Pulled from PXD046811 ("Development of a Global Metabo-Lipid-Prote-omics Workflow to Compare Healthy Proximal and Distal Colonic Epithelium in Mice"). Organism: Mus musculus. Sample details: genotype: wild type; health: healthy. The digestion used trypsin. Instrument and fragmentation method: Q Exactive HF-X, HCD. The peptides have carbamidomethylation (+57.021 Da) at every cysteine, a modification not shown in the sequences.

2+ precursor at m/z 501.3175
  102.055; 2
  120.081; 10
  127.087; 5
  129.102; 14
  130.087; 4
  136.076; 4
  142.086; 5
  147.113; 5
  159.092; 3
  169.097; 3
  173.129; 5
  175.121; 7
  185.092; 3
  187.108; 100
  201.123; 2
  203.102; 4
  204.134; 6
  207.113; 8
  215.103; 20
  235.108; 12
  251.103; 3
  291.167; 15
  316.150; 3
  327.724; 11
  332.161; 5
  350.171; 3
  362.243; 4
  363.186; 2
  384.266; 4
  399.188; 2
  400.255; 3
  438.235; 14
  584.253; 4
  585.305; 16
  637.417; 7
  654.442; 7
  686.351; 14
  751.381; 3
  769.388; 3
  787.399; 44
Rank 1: SFLPLLRR 0.90
PTMs: none
Elemental formula: C47H80N14O10
Precursor mass error: +2.3 ppm
Explained intensity: 17%
Source protein: D-beta-hydroxybutyrate dehydrogenase, mitochondrial (Bdh1, Q80XN0)
Location: 178-185
Taxon: Mus musculus
Observed mass: 1000.620 Da
Residues the ladder does not order: S1-F2, P4-R7
Peak assignments:
175.121  y(1)
654.442  y(5)
327.724  y(5)^2
384.266  y(6)^2
235.108  b(2)
637.417  y(5)-NH3
207.113  a(2)
120.081  imm(F)
Probably co-isolated: DVTTFFSGK (2+), giving y(1) 147.113, y(2) 204.134, b(2) 215.103, y(3) 291.167, b(3) 316.150, y(4) 438.235, y(5) 585.305, y(6) 686.351, y(7) 787.399